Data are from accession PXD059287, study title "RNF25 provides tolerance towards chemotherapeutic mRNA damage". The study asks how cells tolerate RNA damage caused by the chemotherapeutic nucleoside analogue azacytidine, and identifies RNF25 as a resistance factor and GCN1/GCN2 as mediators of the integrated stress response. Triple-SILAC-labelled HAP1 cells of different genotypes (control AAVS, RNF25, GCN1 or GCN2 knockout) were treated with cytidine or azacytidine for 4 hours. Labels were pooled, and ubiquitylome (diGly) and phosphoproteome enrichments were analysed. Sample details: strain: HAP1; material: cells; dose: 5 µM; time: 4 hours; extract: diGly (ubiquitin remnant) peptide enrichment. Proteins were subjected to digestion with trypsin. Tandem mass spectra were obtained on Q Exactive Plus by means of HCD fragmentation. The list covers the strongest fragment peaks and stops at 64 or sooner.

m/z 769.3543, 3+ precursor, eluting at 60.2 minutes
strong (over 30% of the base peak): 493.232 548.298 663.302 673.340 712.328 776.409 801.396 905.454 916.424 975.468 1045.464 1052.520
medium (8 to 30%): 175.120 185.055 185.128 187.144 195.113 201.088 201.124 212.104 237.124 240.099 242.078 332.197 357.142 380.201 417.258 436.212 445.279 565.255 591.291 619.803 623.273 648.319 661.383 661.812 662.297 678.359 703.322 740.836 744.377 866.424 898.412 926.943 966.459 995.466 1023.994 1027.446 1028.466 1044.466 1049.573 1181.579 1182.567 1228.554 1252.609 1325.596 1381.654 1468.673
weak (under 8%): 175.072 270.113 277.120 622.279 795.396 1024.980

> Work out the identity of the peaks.
175.07  a(2)
175.12  y(1)
185.06  b(2)-H2O
242.08  b(3)-H2O
357.14  b(4)
380.20  y(5)-NH3++
417.26  y(2)
548.30  y(3)
591.29  y(8)++
661.38  y(4)
776.41  y(5)
905.45  y(6)
926.94  y(15)++
966.46  y(16)-H2O++
975.47  y(16)++
1023.99  y(17)++
1052.52  y(7)
1181.58  y(8)
1252.61  y(9)
1381.65  y(10)
1468.67  y(11)

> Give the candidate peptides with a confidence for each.
DSGPPPSTVSEAEFEDIMK(gg)R
Match probability: 0.90

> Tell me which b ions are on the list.
b4.